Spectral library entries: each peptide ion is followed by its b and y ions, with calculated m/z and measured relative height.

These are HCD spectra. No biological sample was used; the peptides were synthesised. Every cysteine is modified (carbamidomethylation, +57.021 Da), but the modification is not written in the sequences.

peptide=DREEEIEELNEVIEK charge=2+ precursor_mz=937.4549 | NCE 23
(147.113, 23) [y1] (276.155, 32) [y2] (389.239, 23) [y3] (488.308, 21) [y4] (530.221, 4) [b4] (659.263, 6) [b5] (693.805, 29) [b11++] (743.339, 24) [b12++]
(799.881, 14) [b13++] (844.477, 8) [y7] (864.402, 6) [b14++] (879.941, 100) [y14++] (973.520, 6) [y8] (1030.432, 13) [b8] (1143.516, 7) [b9] (1215.647, 5) [y10]
(1386.602, 11) [b11] (1485.670, 28) [b12] (1598.754, 22) [b13] (1727.797, 8) [b14]

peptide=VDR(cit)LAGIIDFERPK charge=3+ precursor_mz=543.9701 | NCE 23
(147.113, 3) [y1] (215.103, 47) [b2] (243.140, 10) [b4++] (338.692, 4) [y5++] (372.188, 17) [b3] (396.206, 5) [y6++] (400.267, 4) [y3] (452.748, 21) [y7++]
(529.309, 37) [y4] (537.801, 31) [y9++] (556.309, 11) [b5] (573.319, 91) [y10++] (613.330, 4) [b6] (629.861, 100) [y11++] (676.378, 18) [y5] (708.404, 58) [y12++]
(726.414, 5) [b7] (765.917, 77) [y13++] (791.405, 33) [y6] (904.489, 16) [y7] (1074.594, 4) [y9]

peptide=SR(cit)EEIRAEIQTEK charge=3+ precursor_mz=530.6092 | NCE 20
(245.124, 9) [b2] (374.167, 2) [b3] (486.741, 1) [b8++] (487.767, 5) [y8++] (503.210, 1) [b4] (505.262, 1) [y4] (544.309, 11) [y9++] (608.830, 15) [y10++]
(618.346, 2) [y5] (673.352, 100) [y11++] (818.425, 1) [y7]

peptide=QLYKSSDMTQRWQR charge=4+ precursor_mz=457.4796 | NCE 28
(175.119, 8) [y1] (242.150, 1) [b2] (292.160, 11) [y6+++] (303.178, 2) [y2] (323.183, 1) [y4++] (387.212, 20) [y5++] (403.193, 1) [y9+++] (437.736, 55) [y6++]
(474.902, 14) [y11+++] (489.257, 5) [y3] (503.256, 67) [y7++] (529.256, 20) [y12+++] (560.769, 46) [y8++] (566.951, 4) [y13+++] (604.285, 73) [y9++] (647.802, 100) [y10++]
(711.849, 19) [y11++] (793.381, 4) [y12++]

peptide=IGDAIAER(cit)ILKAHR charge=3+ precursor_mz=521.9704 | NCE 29
(171.113, 11) [b2] (175.119, 4) [y1] (286.140, 10) [b3] (312.178, 2) [y2] (357.177, 9) [b4] (369.243, 2) [y6++] (383.215, 5) [y3] (447.785, 3) [y7++]
(470.261, 2) [b5] (511.310, 4) [y4] (512.307, 8) [y8++] (547.825, 37) [y9++] (604.367, 24) [y10++] (624.394, 5) [y5] (639.886, 18) [y11++] (695.396, 2) [b13++]
(697.399, 37) [y12++] (725.910, 100) [y13++] (737.478, 6) [y6] (894.563, 2) [y7] (1023.606, 2) [y8] (1094.643, 2) [y9]